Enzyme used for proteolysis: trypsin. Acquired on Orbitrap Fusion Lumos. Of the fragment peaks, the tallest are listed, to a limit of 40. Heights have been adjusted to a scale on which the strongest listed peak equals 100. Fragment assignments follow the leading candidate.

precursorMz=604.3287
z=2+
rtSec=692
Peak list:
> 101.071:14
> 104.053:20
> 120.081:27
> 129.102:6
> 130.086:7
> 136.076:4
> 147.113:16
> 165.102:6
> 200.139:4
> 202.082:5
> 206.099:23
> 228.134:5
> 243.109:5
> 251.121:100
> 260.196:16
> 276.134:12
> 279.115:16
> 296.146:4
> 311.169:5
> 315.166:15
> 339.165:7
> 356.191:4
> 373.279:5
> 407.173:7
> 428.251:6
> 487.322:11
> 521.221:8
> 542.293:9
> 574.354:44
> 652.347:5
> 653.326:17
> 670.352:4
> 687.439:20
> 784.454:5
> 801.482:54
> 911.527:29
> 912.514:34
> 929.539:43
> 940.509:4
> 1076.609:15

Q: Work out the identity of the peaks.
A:
y1 +K	147.113
y2 +I	260.196
y3 +I	373.279
y4 +N	487.322
y5 +S	574.354
y6 +I	687.439
y7 +N	801.482
y8 +Q	929.539
y9 +F	1076.609
b2 +MF	279.115
b3 +Q	407.173
b4 +N	521.221
y1-H2O	129.102
y1-NH3	130.086
y7-NH3	784.454
y8-H2O	911.527
y8-NH3	912.514
a2	251.121
internal NI-CO	200.139
internal SN	202.082
internal NI	228.134
internal QN	243.109
internal FQ	276.134
internal NIS	315.166
internal QNI	356.191
internal ISNI	428.251
immonium Q	101.071
immonium M	104.053
immonium F	120.081

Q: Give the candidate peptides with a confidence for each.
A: MFQNISNIIK
Confidence: 0.99

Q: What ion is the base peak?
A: m/z 251.121 is a2: the first 2 residues (MF), charge 1+, minus CO.

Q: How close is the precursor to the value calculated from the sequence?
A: The computed m/z is 604.3288; the error is therefore -0.2 ppm.

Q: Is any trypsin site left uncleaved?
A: Count: 0.